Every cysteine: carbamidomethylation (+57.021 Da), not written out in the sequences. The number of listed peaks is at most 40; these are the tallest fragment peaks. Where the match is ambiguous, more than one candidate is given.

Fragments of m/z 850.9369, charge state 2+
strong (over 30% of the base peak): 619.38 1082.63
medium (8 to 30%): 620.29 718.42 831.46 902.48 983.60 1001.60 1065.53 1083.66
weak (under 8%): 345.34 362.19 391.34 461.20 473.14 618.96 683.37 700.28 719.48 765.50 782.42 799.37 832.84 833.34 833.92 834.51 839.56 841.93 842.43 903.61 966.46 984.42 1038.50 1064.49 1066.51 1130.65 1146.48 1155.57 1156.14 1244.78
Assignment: GWNVNEVALVPNNFK, 99%
Chemical formula: C78H117N21O22
Calculated monoisotopic mass: 1699.8682 Da
Precursor mass error: -5.3 ppm
Share of listed intensity explained: 83%
Backbone bonds with an ion: 7 of 14
Precursor neutral mass: 1699.859 Da
Order not shown by the fragments: G1-V4, P11-K15
Peak identities: {"y5": 619.38, "y6": 718.42, "y7": 831.46, "y8": 902.48, "y9": 1001.60, "y10": 1130.65, "y11": 1244.78, "b6": 700.28, "b7": 799.37, "b9": 983.60, "b10": 1082.63, "b6-NH3": 683.37, "b7-NH3": 782.42, "b9-NH3": 966.46, "b10-H2O": 1064.49, "b10-NH3": 1065.53, "parent-H2O^2+": 841.93, "y5 isotope": 620.29, "y6 isotope": 719.48, "y8 isotope": 903.61, "b9 isotope": 984.42, "b10-NH3 isotope": 1066.51, "b10 isotope": 1083.66}

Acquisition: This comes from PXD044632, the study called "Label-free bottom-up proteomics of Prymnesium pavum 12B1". Sample from Prymnesium parvum. Conditions of this sample: strain: 12B1; material: lyophilized cell pellet; extract: tryptic peptides (urea/SDS lysate). The protein sample was treated with trypsin for digestion. Measured on Orbitrap Fusion (CID). Fragment tolerance: 0.5 m/z.